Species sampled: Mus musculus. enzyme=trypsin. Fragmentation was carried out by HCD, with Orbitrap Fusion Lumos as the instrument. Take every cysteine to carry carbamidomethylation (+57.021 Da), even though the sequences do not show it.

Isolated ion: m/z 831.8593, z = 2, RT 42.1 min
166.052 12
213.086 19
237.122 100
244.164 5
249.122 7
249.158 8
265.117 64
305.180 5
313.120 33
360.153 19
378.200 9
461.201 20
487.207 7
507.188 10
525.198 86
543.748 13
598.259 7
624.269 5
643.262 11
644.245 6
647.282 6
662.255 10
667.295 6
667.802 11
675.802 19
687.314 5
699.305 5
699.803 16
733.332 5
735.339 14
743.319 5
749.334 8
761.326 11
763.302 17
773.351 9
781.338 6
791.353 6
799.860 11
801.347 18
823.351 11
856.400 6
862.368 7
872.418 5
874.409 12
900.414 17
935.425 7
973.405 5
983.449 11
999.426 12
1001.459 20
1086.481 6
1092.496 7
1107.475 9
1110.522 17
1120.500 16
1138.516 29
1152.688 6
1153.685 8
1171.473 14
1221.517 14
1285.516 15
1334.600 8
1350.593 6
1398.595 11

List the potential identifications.
TYLNGDHVTHPDFM(+15.99)
Confidence: confident, 99%

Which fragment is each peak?
166.05 [y1], 313.12 [y2], 525.20 [y4], 662.26 [y5], 763.30 [y6], 862.37 [y7], 999.43 [y8], 1171.47 [y10], 1285.52 [y11], 643.26 [y11 2+], 1398.60 [y12], 699.80 [y12 2+], 781.34 [y13 2+], 265.12 [b2], 378.20 [b3], 801.35 [b7], 900.41 [b8], 1001.46 [b9], 1138.52 [b10], 1350.59 [b12], 675.80 [b12 2+], 749.33 [b13 2+], 249.12 [y2-CH4SO], 461.20 [y4-CH4SO], 507.19 [y4-H2O], 598.26 [y5-CH4SO], 644.25 [y5-H2O], 699.31 [y6-CH4SO], 935.43 [y8-CH4SO], 1107.48 [y10-CH4SO], 1221.52 [y11-CH4SO], 1334.60 [y12-CH4SO], 667.80 [y12-CH4SO 2+], 983.45 [b9-H2O], 1120.50 [b10-H2O], 667.30 [b12-NH3 2+], 237.12 [a2], 773.35 [a7], 872.42 [a8], 1110.52 [a10], 799.86 [precursor-CH4SO 2+], 823.35 [precursor-NH3 2+], 213.09 [internal PD], 360.15 [internal PDF]

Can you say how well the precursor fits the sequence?
The theoretical value, m/z 831.8645, yields a relative error of -6.2 ppm.

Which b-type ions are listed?
b2, b3, b7, b8, b9, b10, b12 and b13.

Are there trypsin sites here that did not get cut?
None present.

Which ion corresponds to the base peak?
At m/z 237.122 the ion is a2, which denotes the first 2 residues (TY), charge 1+, minus CO.